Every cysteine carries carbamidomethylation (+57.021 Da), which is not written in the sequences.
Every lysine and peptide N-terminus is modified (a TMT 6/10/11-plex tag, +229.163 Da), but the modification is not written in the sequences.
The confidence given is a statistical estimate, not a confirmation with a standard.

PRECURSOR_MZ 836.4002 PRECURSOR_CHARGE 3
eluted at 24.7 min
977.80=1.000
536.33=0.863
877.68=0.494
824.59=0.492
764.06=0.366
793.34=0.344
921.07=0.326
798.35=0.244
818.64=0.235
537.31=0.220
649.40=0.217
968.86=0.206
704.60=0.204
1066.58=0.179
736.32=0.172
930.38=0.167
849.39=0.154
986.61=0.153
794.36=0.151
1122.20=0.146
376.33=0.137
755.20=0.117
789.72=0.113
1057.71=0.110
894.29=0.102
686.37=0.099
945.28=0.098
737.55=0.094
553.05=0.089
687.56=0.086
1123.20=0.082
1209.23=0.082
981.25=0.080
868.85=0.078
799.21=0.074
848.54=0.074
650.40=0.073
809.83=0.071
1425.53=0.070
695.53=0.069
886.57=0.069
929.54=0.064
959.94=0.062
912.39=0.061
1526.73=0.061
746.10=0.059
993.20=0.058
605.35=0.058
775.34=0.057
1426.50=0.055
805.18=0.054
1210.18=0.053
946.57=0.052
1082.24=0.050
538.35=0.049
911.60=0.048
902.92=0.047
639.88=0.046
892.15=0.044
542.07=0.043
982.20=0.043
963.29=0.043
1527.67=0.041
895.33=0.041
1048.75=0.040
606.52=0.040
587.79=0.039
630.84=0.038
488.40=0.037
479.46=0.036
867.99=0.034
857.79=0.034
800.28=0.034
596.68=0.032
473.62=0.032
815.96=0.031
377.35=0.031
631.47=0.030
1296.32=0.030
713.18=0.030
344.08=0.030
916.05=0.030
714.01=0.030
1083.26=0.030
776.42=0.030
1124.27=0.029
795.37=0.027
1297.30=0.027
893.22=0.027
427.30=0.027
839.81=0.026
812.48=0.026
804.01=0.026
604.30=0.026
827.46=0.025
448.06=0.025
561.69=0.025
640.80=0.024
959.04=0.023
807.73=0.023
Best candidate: TGTDSNSTESSETSTGSLCK (very high)
PTMs: only the fixed ones | Calculated mass: 2506.1747 Da | Mass error: +1.6 ppm | Explained intensity: 51% | Bonds covered: 12 of 19 | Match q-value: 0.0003
Interpreted peaks:
376.33: y1+
536.33: y2+
649.40: y3+
736.32: y4+
793.34: y5+
894.29: y6+
981.25: y7+
604.30: b4+
805.18: b6+
1122.20: b9+
1209.23: b10+
1425.53: b12+
1526.73: b13+
764.06: b13++
930.38: b17++
986.61: b18++
1066.58: b19++
775.34: y5-H2O+
798.35: b14-H2O++
877.68: b16-H2O++
921.07: b17-H2O++
1057.71: b19-H2O++
755.20: b13-H2O++ or b13-NH3++
377.35: y1+ isotope
537.31: y2+ isotope
650.40: y3+ isotope
794.36: y5+ isotope
895.33: y6+ isotope
982.20: y7+ isotope
1123.20: b9+ isotope
1210.18: b10+ isotope
1426.50: b12+ isotope
1527.67: b13+ isotope

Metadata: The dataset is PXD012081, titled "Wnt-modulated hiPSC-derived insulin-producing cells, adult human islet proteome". Derived from Homo sapiens. Sample conditions: run type: fraction series; material: hiPSC-derived pancreatic endocrine cells and adult pancreatic islets (mixed in TMT pool); extract: basic pH reversed-phase peptide fraction. The protease used was trypsin. Fragmentation by CID; spectra measured on Orbitrap Fusion. Fragment m/z values are accurate only to about 0.5.